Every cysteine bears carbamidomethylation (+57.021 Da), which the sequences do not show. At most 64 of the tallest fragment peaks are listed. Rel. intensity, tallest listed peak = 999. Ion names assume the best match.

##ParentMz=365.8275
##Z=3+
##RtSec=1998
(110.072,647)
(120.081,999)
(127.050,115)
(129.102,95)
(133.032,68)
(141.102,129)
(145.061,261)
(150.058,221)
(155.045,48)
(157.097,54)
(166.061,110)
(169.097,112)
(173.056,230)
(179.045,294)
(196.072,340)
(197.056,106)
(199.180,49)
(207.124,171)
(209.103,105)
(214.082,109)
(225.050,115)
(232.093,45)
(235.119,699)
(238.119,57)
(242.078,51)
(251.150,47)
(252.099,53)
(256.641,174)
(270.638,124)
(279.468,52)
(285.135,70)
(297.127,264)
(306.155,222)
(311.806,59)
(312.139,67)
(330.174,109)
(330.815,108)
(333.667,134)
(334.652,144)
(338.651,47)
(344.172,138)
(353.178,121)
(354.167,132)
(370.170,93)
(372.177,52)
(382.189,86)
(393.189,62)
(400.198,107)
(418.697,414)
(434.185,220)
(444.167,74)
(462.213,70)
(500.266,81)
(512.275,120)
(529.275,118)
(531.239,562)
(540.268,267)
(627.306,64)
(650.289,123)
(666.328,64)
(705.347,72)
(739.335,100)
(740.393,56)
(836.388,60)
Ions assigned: y1 (150.058); y2 (297.127); y3 (434.185); y4 (531.239); y5^2+ (334.652); y6 (739.335); y6^2+ (370.170); y7 (836.388); y7^2+ (418.697); y7^3+ (279.468); y8^2+ (462.213); b2 (173.056); b2-18 (155.045); b3-18 (242.078); a2 (145.061); a3 (232.093); internal-PA-28 (141.102); internal-PA (169.097); internal-HP-28 (207.124); internal-AH (209.103); internal-HP (235.119); internal-HF (285.135); internal-PAH (306.155); internal-HPH (372.177); internal-PHF (382.189); internal-SPAH (393.189); internal-PAHPH (540.268); H immonium (110.072); F immonium (120.081)
Matches:
- DGSPAHPHFM, high, 99%
Chemical formula: C48H66N14O14S; Explained intensity: 64%; Bond coverage: 8 of 9; From protein: Mitochondrial genome maintenance exonuclease 1 (MGME1, Q9BQP7); Species: Homo sapiens

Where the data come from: Source species: Homo sapiens. Spectra were acquired by HCD fragmentation.